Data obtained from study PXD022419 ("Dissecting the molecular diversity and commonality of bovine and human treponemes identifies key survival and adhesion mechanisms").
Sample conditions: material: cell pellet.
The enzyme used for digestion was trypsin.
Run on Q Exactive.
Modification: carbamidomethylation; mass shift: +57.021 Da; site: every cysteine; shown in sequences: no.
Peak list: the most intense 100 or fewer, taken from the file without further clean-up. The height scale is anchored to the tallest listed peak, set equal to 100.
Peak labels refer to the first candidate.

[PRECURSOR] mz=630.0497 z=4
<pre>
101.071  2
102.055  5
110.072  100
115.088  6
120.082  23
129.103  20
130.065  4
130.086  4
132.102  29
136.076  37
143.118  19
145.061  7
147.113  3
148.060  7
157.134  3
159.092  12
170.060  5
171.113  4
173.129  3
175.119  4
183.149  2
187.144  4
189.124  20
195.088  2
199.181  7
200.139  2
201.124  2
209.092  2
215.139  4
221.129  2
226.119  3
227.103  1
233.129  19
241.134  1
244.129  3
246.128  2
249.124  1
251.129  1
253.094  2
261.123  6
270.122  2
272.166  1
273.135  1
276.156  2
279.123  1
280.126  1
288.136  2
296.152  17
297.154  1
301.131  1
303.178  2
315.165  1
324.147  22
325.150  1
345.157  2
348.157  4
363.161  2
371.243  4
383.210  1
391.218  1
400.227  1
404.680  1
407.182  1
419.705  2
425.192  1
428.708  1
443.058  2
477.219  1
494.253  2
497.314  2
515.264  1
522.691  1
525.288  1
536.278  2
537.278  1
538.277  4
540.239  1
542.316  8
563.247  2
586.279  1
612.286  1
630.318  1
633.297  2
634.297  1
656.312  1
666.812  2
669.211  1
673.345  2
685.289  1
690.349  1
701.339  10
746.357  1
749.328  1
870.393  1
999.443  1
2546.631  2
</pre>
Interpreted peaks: 132.102: y1 +L | 189.124: y2 +G | 276.156: y3 +S | 536.278: y5 +PY | 324.147: b2 +HW | 425.192: b3 +T | 538.277: b4 +L | 701.339: b5 +Y | 419.705: b6++ +H | 870.393: b14++ | 171.113: y2-H2O | 746.357: y13-NH3++ | 407.182: b3-H2O | 296.152: a2 | 673.345: a5 | 145.061: int. SG | 187.144: int. TL-CO | 209.092: int. EP-H2O | 215.139: int. TL | 227.103: int. EP | 233.129: int. PY-CO | 244.129: int. DK | 261.123: int. PY | 270.122: int. WT-H2O | 273.135: int. YH-CO | 288.136: int. WT | 301.131: int. YH | 348.157: int. PYS | 515.264: int. TLYH | 102.055: E immonium | 110.072: H immonium | 136.076: Y immonium | 159.092: W immonium | 297.154: a2 13C | 325.150: b2 13C | 537.278: y5 13C
Interpretation: HWTLYHNGDEDKDKLEPYSGL (prob. 99%)
Molecular formula: C113H161N29O37; Theoretical neutral mass: 2516.1608 Da; Error: +3.5 ppm; Cleavages seen: 10 of 20; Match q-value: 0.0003; Source protein: Leucine Rich Repeat protein (FUT82_15790, A0A0B7H2V0); Order not fixed by the main ion series: H1-W2, N7-K14, L15-E16, P17-Y18